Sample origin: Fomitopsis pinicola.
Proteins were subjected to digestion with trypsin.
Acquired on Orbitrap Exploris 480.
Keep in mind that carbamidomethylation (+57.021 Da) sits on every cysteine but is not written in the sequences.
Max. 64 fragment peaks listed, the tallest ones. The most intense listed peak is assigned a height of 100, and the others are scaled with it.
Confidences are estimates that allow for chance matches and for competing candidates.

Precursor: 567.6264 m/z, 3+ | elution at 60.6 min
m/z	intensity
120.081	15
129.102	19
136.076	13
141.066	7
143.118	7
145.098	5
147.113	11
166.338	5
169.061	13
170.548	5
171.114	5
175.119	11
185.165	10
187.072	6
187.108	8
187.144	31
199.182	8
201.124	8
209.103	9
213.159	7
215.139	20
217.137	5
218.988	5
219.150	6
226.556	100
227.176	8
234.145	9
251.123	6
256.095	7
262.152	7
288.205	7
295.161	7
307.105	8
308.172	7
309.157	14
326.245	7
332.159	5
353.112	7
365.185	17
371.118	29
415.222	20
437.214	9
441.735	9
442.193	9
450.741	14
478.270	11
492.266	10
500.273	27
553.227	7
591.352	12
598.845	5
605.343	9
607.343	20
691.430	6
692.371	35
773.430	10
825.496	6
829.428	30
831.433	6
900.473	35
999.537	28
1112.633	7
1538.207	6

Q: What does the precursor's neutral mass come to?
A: The m/z less the proton mass (1.00728), all multiplied by 3, is 1699.857 Da.

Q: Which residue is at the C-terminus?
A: It is arginine (R).

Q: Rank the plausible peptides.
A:
1. EGSDVTIVAHSLMVSR | 98%

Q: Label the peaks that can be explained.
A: 175.119 (y1); 262.152 (y2); 492.266 (y4); 605.343 (y5); 692.371 (y6); 829.428 (y7); 415.222 (y7²⁺); 900.473 (y8); 450.741 (y8²⁺); 999.537 (y9); 500.273 (y9²⁺); 1112.633 (y10); 607.343 (y11²⁺); 187.072 (b2); 441.735 (y8-H2O²⁺); 169.061 (b2-H2O); 256.095 (b3-H2O); 371.118 (b4-H2O)
Likely interfering peptide: AVHEPM[Oxidation]TDLVILMSK/3 at m/z 567.30, with 147.113 (y1); 171.114 (b2); 234.145 (y2); 308.172 (b3); 365.185 (y3); 437.214 (b4); 478.270 (y4); 591.352 (y5)